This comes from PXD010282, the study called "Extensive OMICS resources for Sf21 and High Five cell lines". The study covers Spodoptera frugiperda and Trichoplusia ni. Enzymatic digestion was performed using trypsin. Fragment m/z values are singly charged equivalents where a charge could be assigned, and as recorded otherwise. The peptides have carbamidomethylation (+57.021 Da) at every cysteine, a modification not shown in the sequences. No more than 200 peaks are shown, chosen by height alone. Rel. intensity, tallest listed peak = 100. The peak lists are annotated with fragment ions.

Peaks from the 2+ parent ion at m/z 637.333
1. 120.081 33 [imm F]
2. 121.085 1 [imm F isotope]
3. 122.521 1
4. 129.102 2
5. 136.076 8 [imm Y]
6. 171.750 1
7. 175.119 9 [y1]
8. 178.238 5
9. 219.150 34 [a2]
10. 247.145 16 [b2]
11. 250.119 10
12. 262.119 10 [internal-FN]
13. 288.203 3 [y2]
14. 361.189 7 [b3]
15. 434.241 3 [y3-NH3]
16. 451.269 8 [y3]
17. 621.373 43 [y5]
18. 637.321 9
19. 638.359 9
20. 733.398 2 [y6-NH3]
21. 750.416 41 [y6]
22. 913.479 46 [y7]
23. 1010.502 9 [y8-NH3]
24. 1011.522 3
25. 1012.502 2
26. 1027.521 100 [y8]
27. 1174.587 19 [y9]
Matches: {"VFNYEGIYLR": 0.99}
Modifications: none
Elemental formula: C61H88N14O16
Monoisotopic mass: 1272.6503 Da
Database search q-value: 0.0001
Order taken from the database: G6-I7